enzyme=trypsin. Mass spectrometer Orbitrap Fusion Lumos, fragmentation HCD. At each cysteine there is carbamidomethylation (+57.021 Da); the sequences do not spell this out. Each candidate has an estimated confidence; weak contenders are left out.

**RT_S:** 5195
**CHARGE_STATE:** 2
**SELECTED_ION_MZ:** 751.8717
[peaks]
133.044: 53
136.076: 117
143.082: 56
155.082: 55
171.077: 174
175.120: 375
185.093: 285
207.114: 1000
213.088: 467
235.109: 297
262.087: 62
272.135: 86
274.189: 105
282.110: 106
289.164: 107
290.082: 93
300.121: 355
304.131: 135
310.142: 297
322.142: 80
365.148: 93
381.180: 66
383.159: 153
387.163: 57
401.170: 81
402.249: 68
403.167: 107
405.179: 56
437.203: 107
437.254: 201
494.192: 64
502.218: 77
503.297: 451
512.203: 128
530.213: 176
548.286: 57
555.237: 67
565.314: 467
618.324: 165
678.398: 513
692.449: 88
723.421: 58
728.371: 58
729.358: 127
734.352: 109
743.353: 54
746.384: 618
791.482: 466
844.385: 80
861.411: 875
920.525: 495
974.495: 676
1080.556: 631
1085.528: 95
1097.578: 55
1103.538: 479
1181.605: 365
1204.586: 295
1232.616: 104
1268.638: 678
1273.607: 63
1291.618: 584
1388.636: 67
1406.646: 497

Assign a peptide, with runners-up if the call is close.
SFSTCELIQYVR, probability 99%

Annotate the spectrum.
| m/z | ion |
|---|---|
| 133.04 | immonium C(cam) |
| 136.08 | immonium Y |
| 175.12 | y1 |
| 207.11 | a2 |
| 235.11 | b2 |
| 262.09 | internal TC |
| 274.19 | y2 |
| 290.08 | internal CE |
| 304.13 | b3-H2O |
| 322.14 | b3 |
| 403.17 | internal CEL |
| 405.18 | b4-H2O |
| 437.25 | y3 |
| 548.29 | y4-NH3 |
| 565.31 | y4 |
| 678.40 | y5 |
| 743.35 | prec-NH3²⁺ |
| 791.48 | y6 |
| 920.53 | y7 |
| 1080.56 | y8 |
| 1181.61 | y9 |
| 1268.64 | y10 |